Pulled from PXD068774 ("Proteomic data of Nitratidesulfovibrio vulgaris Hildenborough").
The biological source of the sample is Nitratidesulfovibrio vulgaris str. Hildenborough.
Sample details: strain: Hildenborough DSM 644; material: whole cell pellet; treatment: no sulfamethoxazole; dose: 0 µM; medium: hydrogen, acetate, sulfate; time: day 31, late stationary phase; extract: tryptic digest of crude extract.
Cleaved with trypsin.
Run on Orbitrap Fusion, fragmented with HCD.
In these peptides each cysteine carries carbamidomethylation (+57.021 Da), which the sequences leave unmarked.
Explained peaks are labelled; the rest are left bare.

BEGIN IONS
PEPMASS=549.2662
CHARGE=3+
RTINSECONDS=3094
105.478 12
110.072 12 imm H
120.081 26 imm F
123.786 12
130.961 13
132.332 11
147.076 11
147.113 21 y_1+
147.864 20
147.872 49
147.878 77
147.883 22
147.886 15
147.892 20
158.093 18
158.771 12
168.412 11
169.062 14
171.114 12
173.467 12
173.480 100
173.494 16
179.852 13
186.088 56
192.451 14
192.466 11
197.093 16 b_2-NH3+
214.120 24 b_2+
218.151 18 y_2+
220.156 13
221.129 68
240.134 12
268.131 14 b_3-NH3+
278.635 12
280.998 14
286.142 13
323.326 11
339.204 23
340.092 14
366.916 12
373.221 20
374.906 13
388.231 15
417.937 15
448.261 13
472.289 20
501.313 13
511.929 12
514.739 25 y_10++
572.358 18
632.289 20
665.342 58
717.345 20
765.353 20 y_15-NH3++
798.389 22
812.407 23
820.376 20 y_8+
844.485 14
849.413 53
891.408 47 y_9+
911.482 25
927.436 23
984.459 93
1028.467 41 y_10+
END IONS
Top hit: VNAVSFHAN(+0.98)GEETAAK (65%)
Precursor neutral mass: 1644.777 Da